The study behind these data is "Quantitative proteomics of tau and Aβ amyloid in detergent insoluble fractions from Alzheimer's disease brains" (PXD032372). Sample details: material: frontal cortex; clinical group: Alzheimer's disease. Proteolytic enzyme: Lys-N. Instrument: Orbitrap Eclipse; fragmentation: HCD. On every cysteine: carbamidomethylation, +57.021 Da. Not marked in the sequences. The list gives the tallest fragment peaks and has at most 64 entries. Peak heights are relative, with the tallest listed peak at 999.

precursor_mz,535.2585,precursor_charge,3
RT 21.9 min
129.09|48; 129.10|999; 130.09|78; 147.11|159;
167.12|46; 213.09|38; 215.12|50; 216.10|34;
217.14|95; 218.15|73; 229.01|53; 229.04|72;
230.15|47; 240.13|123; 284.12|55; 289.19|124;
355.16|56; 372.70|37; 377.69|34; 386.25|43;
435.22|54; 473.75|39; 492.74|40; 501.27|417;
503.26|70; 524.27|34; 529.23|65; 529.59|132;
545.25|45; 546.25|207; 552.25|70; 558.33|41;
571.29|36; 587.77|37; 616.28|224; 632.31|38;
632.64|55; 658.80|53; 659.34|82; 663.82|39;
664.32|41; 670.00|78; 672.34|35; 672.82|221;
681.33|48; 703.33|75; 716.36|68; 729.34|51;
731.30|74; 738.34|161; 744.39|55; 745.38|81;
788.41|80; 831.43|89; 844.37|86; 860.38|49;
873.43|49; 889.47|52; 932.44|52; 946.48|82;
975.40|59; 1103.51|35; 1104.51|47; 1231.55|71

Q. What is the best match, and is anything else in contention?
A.
1. KMLGGDEEKDPDAAK, 99%

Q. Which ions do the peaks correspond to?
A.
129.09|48 unassigned; 129.10|999 y1-H2O; 130.09|78 y1-NH3; 147.11|159 y1;
167.12|46 unassigned; 213.09|38 unassigned; 215.12|50 unassigned; 216.10|34 unassigned;
217.14|95 unassigned; 218.15|73 y2; 229.01|53 unassigned; 229.04|72 unassigned;
230.15|47 unassigned; 240.13|123 unassigned; 284.12|55 int PDA; 289.19|124 y3;
355.16|56 int PDAA; 372.70|37 y7++; 377.69|34 unassigned; 386.25|43 unassigned;
435.22|54 unassigned; 473.75|39 unassigned; 492.74|40 y9-H2O++; 501.27|417 y5;
503.26|70 unassigned; 524.27|34 unassigned; 529.23|65 unassigned; 529.59|132 precursor-NH3+++;
545.25|45 unassigned; 546.25|207 unassigned; 552.25|70 b10++; 558.33|41 unassigned;
571.29|36 unassigned; 587.77|37 y11++; 616.28|224 y12++; 632.31|38 unassigned;
632.64|55 unassigned; 658.80|53 unassigned; 659.34|82 unassigned; 663.82|39 y13-H2O++;
664.32|41 y13-H2O++ M+1; 670.00|78 unassigned; 672.34|35 unassigned; 672.82|221 y13++;
681.33|48 unassigned; 703.33|75 unassigned; 716.36|68 unassigned; 729.34|51 b14++;
731.30|74 unassigned; 738.34|161 y14++; 744.39|55 y7; 745.38|81 unassigned;
788.41|80 unassigned; 831.43|89 unassigned; 844.37|86 unassigned; 860.38|49 b8;
873.43|49 y8; 889.47|52 unassigned; 932.44|52 unassigned; 946.48|82 unassigned;
975.40|59 unassigned; 1103.51|35 b10; 1104.51|47 b10 M+1; 1231.55|71 y12

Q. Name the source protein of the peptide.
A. Complexin-1 (CPLX1, O14810), residues 18 to 32.

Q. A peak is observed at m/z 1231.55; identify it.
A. The ion observed at m/z 1231.55 is y12. It represents the last 12 residues (GGDEEKDPDAAK), charge 1+.

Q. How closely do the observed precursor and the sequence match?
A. That is an error of -1.4 ppm, since the calculated m/z is 535.2593.

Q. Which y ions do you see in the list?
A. y1, y2, y3, y5, y7, y8, y11, y12, y13 and y14.